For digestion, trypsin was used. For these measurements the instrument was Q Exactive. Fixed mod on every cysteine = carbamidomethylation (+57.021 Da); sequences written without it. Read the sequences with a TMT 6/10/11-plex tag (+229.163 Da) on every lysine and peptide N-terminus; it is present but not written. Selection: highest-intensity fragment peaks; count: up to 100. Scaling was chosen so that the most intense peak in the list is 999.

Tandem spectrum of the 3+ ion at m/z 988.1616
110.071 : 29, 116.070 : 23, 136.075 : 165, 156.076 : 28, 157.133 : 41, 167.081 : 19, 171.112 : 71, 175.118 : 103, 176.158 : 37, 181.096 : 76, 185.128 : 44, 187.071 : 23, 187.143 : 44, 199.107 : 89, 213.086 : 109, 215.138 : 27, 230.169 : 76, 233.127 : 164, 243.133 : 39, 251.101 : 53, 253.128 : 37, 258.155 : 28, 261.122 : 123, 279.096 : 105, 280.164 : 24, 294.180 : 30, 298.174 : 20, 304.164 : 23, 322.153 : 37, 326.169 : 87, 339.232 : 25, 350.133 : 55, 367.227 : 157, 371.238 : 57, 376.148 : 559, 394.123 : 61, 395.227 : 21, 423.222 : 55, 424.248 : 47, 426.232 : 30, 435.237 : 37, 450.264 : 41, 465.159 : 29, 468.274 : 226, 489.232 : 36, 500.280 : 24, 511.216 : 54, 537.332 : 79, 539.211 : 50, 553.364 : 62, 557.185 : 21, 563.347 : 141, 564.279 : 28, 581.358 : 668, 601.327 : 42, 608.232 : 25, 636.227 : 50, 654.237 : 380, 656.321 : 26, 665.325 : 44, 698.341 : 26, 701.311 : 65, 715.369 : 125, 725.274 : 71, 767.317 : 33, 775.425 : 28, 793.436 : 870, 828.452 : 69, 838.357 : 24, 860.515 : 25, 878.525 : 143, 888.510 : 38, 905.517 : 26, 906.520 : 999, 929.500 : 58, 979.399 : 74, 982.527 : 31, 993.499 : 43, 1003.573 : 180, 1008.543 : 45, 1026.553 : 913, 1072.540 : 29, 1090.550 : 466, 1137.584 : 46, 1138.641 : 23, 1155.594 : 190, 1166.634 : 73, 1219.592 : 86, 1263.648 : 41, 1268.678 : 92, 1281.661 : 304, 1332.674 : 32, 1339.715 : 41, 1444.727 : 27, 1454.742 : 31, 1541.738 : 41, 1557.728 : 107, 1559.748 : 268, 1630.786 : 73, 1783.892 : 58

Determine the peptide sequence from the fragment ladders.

The precursor has m/z 988.1616 and charge 3+, which gives a neutral mass of 2961.463 Da.

The y-ion series, read from the C-terminus, with a start of 19.018 (water plus a proton):
y1 175.118: +156.100 = R
y2 322.153: +147.035 = M(+15.99)
y3 435.237: +113.084 = L/I
y4 564.279: +129.042 = E
y5 665.325: +101.046 = T
y 993.499: +328.174 = an unassigned stretch
y 1090.550: +97.051 = P
y 1219.592: +129.042 = E
y 1332.674: +113.082 = L/I
From the final y ion to the full peptide (MH+): 1629.80 = an unassigned stretch

b ladder as read from the N-terminus, with a proton (1.007) as the base:
b1 367.227: +366.220 = H with the terminal +229.16
b2 468.274: +101.047 = T
b3 581.358: +113.084 = L/I
b5 793.436: +212.078 = a gap that fits D + P (order open)
b6 906.520: +113.084 = L/I
b7 1003.573: +97.053 = P
b8 1166.634: +163.061 = Y
b9 1281.661: +115.027 = D
b10 1444.727: +163.066 = Y
b11 1559.748: +115.021 = D
b12 1630.786: +71.038 = A

That gives HTL{212.078}LPYDYDALEP{328.174}TELM[Oxidation]R; these steps do not settle the rest. Each L may be isoleucine.

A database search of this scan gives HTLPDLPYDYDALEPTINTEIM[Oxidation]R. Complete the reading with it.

212.078 = PD (calculated 212.080)
328.174 = TIN (calculated 328.175)
Calculated mass 2961.463 Da; observed 2961.463 Da.

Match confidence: 0.99
Labelled peaks: [(175.12, "y1"), (322.15, "y2"), (435.24, "y3"), (564.28, "y4"), (665.33, "y5"), (993.50, "y8"), (1090.55, "y9"), (1219.59, "y10"), (1332.67, "y11"), (367.23, "b1"), (468.27, "b2"), (581.36, "b3"), (793.44, "b5"), (906.52, "b6"), (1003.57, "b7"), (1166.63, "b8"), (1281.66, "b9"), (1444.73, "b10"), (1559.75, "b11"), (1630.79, "b12"), (258.16, "y2-CH4SO"), (371.24, "y3-CH4SO"), (500.28, "y4-CH4SO"), (601.33, "y5-CH4SO"), (715.37, "y6-CH4SO"), (828.45, "y7-CH4SO"), (929.50, "y8-CH4SO"), (1026.55, "y9-CH4SO"), (1072.54, "y9-H2O"), (1155.59, "y10-CH4SO"), (1268.68, "y11-CH4SO"), (1339.72, "y12-CH4SO"), (1454.74, "y13-CH4SO"), (450.26, "b2-H2O"), (563.35, "b3-H2O"), (775.43, "b5-H2O"), (888.51, "b6-H2O"), (1263.65, "b9-H2O"), (1541.74, "b11-H2O"), (339.23, "a1"), (553.36, "a3"), (878.53, "a6"), (1138.64, "a8"), (157.13, "int(AL-CO)"), (171.11, "int(PT-CO)"), (181.10, "int(PT-H2O)"), (185.13, "int(AL)"), (187.07, "int(DA)"), (187.14, "int(TL-CO)"), (199.11, "int(PT)"), (213.09, "int(PD)"), (215.14, "int(TL)"), (233.13, "int(PY-CO)"), (243.13, "int(LE)"), (251.10, "int(YD-CO)"), (261.12, "int(PY)"), (279.10, "int(YD)"), (326.17, "int(LPD)"), (350.13, "int(YDA)"), (376.15, "int(PYD)"), (394.12, "int(DYD)"), (423.22, "int(PDLP)"), (426.23, "int(PTIN)"), (465.16, "int(DYDA)"), (489.23, "int(DLPY)"), (539.21, "int(PYDY)"), (557.19, "int(YDYD)"), (654.24, "int(PYDYD)"), (656.32, "int(PTINTE)"), (701.31, "int(PDLPYD)"), (725.27, "int(PYDYDA)"), (110.07, "H immonium"), (136.08, "Y immonium"), (230.17, "tag ion")]